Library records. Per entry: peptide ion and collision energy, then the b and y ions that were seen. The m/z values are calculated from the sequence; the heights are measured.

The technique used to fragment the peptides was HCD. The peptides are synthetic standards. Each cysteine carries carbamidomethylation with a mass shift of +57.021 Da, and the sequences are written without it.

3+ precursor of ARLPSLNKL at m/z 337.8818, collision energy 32
132.102(55) y1
228.146(999) b2
260.197(261) y2
341.230(870) b3
374.240(203) y3
487.324(73) y4
525.314(299) b5

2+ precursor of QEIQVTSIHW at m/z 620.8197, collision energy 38
205.097(809) y1
258.108(292) b2
342.156(999) y2
371.193(150) b3
455.240(197) y3
542.272(142) y4
643.320(278) y5
742.388(204) y6
983.531(117) y8

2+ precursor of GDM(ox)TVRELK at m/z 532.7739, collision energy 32
147.113(999) y1
173.056(190) b2
260.197(810) y2
320.091(214) b3
338.658(54) b6++
373.232(61) y6++
389.239(56) y3
403.179(87) b7++
421.139(63) b4
446.750(608) y7++
504.263(223) y8++
545.341(322) y4
644.409(361) y5
676.308(112) b6
745.457(641) y6
805.351(630) b7
892.492(91) y7
918.435(370) b8

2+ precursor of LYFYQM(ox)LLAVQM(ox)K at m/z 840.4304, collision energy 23
147.113(120) y1
277.155(649) b2
294.148(307) y2
422.207(991) y3
424.223(465) b3
521.275(610) y4
547.291(150) y9++
587.286(97) b4
592.312(999) y5
628.823(235) y10++
702.357(959) y11++
705.396(420) y6
715.345(117) b5
783.888(165) y12++
818.480(268) y7
862.380(166) b6
965.516(390) y8
975.464(282) b7
1088.548(392) b8
1093.574(419) y9
1159.586(298) b9
1256.638(463) y10
1258.654(426) b10
1386.713(58) b11
1403.706(330) y11
1533.748(38) b12

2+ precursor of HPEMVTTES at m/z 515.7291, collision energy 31
235.092(222) y2
235.119(843) b2
248.105(32) b4++
297.639(67) b5++
336.140(108) y3
348.163(72) b6++
364.162(220) b3
437.188(30) y4
495.202(854) b4
594.270(999) b5
695.318(475) b6
796.366(380) b7
925.408(212) b8

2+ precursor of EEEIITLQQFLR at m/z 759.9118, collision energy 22
175.119(140) y1
259.092(86) b2
288.203(102) y2
388.135(310) b3
435.271(118) y3
453.264(5) y7++
501.219(382) b4
509.806(46) y8++
563.330(191) y4
566.348(28) y9++
614.303(246) b5
630.869(44) y10++
691.389(421) y5
715.351(107) b6
804.473(281) y6
828.435(59) b7
905.520(999) y7
956.494(36) b8
1018.604(579) y8
1084.552(27) b9
1131.688(119) y9
1231.620(38) b10
1260.731(60) y10
1344.705(28) b11

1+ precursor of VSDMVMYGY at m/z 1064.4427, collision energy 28
182.081(23) y1
187.108(20) b2
239.103(55) y2
302.135(329) b3
402.166(166) y3
433.175(999) b4
532.244(522) b5
533.206(132) y4
632.275(32) y5
663.284(224) b6
763.315(5) y6
826.347(60) b7
883.369(25) b8

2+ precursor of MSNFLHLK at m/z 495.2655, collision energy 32
147.113(510) y1
219.080(252) b2
260.197(305) y2
386.229(94) y6++
397.256(505) y3
429.745(111) y7++
510.340(344) y4
657.408(350) y5
771.451(491) y6
858.483(999) y7

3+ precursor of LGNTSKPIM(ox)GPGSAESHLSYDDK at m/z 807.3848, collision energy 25
262.140(603) y2
377.167(109) y3
601.330(190) b6
626.278(144) y11++
627.262(246) y5
703.315(201) y13++
731.826(360) y14++
740.346(210) y6
805.344(122) y15++
811.467(116) b8
840.904(173) b17++
897.446(251) b18++
910.412(632) y17++
958.503(164) b9
964.437(219) y8
974.459(215) y18++
1015.524(118) b10
1017.975(156) y19++
1080.007(999) b21++
1093.480(146) y9
1125.521(190) y21++
1137.521(242) b22++
1154.031(123) y22++
1164.517(112) y10

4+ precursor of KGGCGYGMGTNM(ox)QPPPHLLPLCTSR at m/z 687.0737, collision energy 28
175.119(21) y1
367.187(113) y6++
403.176(16) b4
423.729(18) y7++
460.197(18) b5
463.255(40) y12+++
523.229(25) y4
542.221(23) b11++
554.953(26) y14+++
592.968(27) y15+++
597.327(61) y10++
615.739(141) b12++
623.261(68) b6
636.313(36) y5
645.853(247) y11++
680.282(124) b7
689.338(20) y18+++
694.379(999) y12++
733.366(291) y6
758.409(21) y13++
811.323(115) b8
831.926(50) y14++
846.450(60) y7
868.344(67) b9
888.948(72) y15++
969.392(66) b10
1083.435(38) b11
1193.646(24) y10

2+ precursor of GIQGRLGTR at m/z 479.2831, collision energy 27
171.113(601) b2
175.119(999) y1
299.171(193) b3
330.201(136) y6++
333.188(266) y3
394.230(242) y7++
446.272(290) y4
512.294(292) b5
659.395(129) y6
783.447(639) b8
787.453(99) y7

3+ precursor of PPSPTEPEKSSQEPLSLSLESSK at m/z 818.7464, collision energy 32
147.113(210) y1
195.113(160) b2
234.145(180) y2
282.145(281) b3
321.177(333) y3
450.219(204) y4
480.245(42) b5
525.759(58) b10++
530.798(183) y10++
563.304(193) y5
609.288(581) b6
633.304(69) b12++
650.336(345) y6
697.825(125) b13++
746.380(68) y14++
763.420(240) y7
835.383(393) b8
850.452(470) y8
923.476(172) y17++
946.468(82) b18++
1060.589(999) y10
1087.047(167) y20++
1137.542(86) b11
1189.631(163) y11
1394.643(72) b13
1491.754(81) y14